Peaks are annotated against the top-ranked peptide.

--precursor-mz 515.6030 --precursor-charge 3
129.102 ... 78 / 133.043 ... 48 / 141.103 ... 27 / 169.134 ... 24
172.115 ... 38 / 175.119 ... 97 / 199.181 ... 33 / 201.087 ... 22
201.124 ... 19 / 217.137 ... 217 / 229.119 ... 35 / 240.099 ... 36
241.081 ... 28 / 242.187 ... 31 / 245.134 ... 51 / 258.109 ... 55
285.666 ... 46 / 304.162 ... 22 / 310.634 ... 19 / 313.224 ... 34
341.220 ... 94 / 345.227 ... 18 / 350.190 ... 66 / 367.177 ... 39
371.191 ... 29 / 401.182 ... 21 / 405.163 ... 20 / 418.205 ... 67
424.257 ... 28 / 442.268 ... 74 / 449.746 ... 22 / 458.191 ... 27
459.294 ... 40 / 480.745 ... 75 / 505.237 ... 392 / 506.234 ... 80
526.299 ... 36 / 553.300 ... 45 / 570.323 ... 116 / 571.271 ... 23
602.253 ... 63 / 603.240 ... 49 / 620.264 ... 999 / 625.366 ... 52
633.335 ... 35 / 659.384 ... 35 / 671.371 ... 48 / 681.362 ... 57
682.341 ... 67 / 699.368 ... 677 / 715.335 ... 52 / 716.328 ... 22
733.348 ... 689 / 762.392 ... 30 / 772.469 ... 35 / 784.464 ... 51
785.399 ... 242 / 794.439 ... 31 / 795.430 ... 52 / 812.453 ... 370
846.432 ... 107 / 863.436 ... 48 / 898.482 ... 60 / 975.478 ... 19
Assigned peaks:
* 175.119 = y1
* 201.087 = int AE
* 201.124 = int LD-28
* 229.119 = int LD
* 240.099 = int EQ-18
* 242.187 = b2
* 258.109 = int EQ
* 285.666 = b5^2
* 304.162 = y2
* 310.634 = y5^2
* 313.224 = b3
* 350.190 = b6^2
* 367.177 = y6^2
* 371.191 = int QEL
* 401.182 = y3-17
* 418.205 = y3
* 424.257 = b4-18
* 442.268 = b4
* 458.191 = int AEQE
* 505.237 = y4
* 553.300 = b5-17
* 570.323 = b5
* 602.253 = y5-18
* 603.240 = y5-17
* 620.264 = y5
* 671.371 = a6
* 681.362 = b6-18
* 682.341 = b6-17
* 699.368 = b6
* 715.335 = y6-18
* 716.328 = y6-17
* 733.348 = y6
* 794.439 = b7-18
* 795.430 = b7-17
* 812.453 = b7
* 846.432 = y7
* 975.478 = y8
Sequences that fit:
* KLAEQELLDSNER: 99%
Modified residues: none
Matched intensity: 75%
Bonds covered: 11 of 12
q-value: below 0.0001
From protein: Myosin-3 (Myh3, P13541)
Taxon: Mus musculus
Likely interfering peptide: MLC(+57.02)VNAPPK [z=2] - b2 245.134, y3 341.220, b3 405.163, y5 526.299, y6 625.366, y7 785.399, y8 898.482

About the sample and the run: The sample was prepared from Mus musculus. Sample conditions: material: primary myoblasts; genotype: floxed control (Tnf flox); time: 2 days differentiation; extract: nuclear protein fraction. Peptides were generated by digestion with trypsin. Acquired on Orbitrap Exploris 480 with HCD.